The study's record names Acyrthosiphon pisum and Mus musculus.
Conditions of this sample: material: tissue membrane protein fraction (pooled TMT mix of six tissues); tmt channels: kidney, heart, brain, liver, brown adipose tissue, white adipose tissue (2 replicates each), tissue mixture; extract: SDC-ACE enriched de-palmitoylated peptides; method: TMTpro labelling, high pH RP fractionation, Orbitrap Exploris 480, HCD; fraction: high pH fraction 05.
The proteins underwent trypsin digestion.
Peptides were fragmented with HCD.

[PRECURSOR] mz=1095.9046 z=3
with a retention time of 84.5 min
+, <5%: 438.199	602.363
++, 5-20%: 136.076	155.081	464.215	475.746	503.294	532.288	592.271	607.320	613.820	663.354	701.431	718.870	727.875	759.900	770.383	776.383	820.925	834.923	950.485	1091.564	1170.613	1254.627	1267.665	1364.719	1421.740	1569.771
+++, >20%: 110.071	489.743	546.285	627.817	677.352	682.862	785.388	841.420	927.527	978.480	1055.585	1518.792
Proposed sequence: (+304.21)-AAC(+57.02)YAHLYVTDVVPGPPDGAPEVVAVTGR 99%
Modified residues: a TMTpro tag on the N-terminus and carbamidomethylation on C3; Calculated monoisotopic mass: 3284.6824 Da; Intensity explained: 94%; From protein: Striated muscle-specific serine/threonine-protein kinase (Speg, Q62407); Protein positions: 1274-1302; Stretches of unproven order: A1-C3, G19-A20, P21-E22, A25-R29
Assigned peaks: y5 (503.294), y6 +V (602.363), y7 +V (701.431), y9 +PE (927.527), y11 +GA (1055.585), y12 +D (1170.613), y13 +P (1267.665), y14 +P (1364.719), y14++ (682.862), y15 +G (1421.740), y16 +P (1518.792), y16++ (759.900), b3 +(+304.21)-AAC(+57.02) (607.320), b4 +Y (770.383), b5 +A (841.420), b6 +H (978.480), b6++ (489.743), b7 +L (1091.564), b7++ (546.285), b8 +Y (1254.627), b8++ (627.817), b9++ +V (677.352), b10++ +T (727.875), b11 +D (1569.771), b11++ (785.388), b12++ +V (834.923), b10-H2O++ (718.870), b11-H2O++ (776.383), a6 (950.485), int(PG) (155.081), int(PPDGA) (438.199), int(PGPPD) (464.215), Imm-H (110.071), Imm-Y (136.076)